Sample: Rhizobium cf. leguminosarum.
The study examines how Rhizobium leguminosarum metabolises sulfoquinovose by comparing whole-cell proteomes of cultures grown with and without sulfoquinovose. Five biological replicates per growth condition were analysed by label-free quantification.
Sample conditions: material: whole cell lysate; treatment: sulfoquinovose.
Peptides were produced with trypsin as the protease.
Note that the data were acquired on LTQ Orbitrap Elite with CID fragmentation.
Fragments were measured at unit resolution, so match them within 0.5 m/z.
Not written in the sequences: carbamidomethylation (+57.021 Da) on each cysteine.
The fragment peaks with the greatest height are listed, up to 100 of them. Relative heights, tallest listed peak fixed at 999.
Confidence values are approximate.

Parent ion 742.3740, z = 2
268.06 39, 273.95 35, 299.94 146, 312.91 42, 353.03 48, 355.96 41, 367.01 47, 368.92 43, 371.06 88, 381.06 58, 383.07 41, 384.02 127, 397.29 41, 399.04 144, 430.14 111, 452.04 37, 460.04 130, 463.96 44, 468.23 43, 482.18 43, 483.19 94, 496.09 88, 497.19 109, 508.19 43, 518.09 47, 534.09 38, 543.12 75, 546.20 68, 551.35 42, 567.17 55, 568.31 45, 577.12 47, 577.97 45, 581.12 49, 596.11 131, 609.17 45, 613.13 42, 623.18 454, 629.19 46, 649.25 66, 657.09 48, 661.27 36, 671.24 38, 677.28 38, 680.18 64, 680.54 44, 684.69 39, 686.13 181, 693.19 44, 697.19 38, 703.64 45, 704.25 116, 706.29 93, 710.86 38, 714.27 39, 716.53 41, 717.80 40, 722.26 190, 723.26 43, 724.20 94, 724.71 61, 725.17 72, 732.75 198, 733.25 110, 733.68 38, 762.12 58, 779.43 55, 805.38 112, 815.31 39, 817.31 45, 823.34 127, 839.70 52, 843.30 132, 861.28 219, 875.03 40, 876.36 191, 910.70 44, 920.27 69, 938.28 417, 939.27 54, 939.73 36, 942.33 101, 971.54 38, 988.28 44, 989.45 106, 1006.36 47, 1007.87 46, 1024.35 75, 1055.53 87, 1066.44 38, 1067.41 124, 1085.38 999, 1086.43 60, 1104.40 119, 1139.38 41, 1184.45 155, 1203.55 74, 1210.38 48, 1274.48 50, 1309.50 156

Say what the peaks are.
460.04,y4
623.18,y5
722.26,y6
823.34,y7
938.28,y8
1085.38,y9
1184.45,y10
649.25,y11(2+)
299.94,b3
399.04,b4
546.20,b5
661.27,b6
861.28,b8
1024.35,b9
1139.38,b10
1210.38,b11
1309.50,b12
704.25,y6-H2O
805.38,y7-H2O
920.27,y8-H2O
1067.41,y9-H2O
381.06,b4-H2O
843.30,b8-H2O
1006.36,b9-H2O
371.06,a4
518.09,a5
733.25,parent-H2O(2+)
723.26,y6 13C
939.27,y8 13C
1086.43,y9 13C

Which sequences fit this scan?
ADLVFDTVYDAVR (prob. 99%)

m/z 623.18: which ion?
That's y5 at m/z 623.18, in other words the last 5 residues (YDAVR), charge 1+.

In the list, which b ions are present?
b3, b4, b5, b6, b8, b9, b10, b11 and b12.

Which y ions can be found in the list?
y4, y5, y6, y7, y8, y9, y10 and y11.

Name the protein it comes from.
D,D-heptose 1,7-bisphosphate phosphatase (HFO42_19560, A0AAJ1AAJ1, Rhizobium leguminosarum), residues 430 to 442; the same sequence is also encoded elsewhere (other genes: 6).